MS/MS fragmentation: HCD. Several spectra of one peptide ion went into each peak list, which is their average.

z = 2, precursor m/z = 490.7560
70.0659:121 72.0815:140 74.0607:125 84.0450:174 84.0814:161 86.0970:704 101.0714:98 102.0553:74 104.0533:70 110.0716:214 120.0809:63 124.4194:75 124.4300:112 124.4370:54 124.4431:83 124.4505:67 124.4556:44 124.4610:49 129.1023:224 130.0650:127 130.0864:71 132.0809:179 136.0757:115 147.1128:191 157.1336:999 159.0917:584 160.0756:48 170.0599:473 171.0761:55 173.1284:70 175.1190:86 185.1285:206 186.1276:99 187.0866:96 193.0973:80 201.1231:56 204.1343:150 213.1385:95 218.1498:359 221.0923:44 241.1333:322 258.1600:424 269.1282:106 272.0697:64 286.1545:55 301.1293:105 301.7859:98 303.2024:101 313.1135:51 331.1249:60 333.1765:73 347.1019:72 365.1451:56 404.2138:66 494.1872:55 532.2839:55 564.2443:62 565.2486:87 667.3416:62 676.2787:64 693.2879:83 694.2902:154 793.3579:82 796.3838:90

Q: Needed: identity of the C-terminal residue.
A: K, that is, lysine.

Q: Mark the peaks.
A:
y1 +K: 147.1128
y2 +G: 204.1343
y3 +V: 303.2024
y6 +SNY: 667.3416
y7 +E: 796.3838
b2 +AI: 185.1285
y1-18: 129.1023
y1-17: 130.0864
y2-18: 186.1276
a2: 157.1336
int. ESN-18: 313.1135
int. ESN: 331.1249
int. SNY: 365.1451
int. ESNY: 494.1872
imm. V: 72.0815
imm. E-18: 84.0450
imm. K-17: 84.0814
imm. L/I: 86.0970
imm. E: 102.0553
imm. Y: 136.0757

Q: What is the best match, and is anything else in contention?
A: AIESNYVGK
Confidence in the match: high, 99%
Could also be: none in contention

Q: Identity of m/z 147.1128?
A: m/z 147.1128 is due to y1, that is, the last residue (K), charge 1+.